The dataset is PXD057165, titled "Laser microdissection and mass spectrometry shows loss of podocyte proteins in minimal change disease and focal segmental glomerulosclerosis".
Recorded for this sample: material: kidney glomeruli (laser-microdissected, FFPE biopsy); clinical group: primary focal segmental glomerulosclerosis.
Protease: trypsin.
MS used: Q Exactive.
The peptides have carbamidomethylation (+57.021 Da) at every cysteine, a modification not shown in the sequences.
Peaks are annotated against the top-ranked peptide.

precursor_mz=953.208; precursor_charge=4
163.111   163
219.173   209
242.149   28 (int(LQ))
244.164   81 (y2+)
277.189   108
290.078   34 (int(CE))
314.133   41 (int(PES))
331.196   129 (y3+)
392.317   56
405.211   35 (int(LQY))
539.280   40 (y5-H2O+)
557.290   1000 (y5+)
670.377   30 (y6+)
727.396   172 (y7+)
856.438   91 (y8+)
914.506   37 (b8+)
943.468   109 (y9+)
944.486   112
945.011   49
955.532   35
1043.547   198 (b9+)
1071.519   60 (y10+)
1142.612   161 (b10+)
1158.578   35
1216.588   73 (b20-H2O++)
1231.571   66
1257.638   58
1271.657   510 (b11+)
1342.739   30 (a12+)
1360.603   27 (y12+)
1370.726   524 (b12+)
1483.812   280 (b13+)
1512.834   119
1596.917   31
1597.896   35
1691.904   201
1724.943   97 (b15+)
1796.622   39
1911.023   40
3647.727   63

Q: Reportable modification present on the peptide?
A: No, none to report.

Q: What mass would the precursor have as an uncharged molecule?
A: Neutral mass = 4 × (m/z − 1.00728) = 3808.803 Da.

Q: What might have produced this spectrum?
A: IRPLGFTEEVEVILQYICECECQSEGIPESPK
Probability correct: 99%
Alternative assignments: n/a

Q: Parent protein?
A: Integrin beta-1 (ITGB1, P05556), residues 445 to 476.

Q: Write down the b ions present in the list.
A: b8, b9, b10, b11, b12, b13 and b15.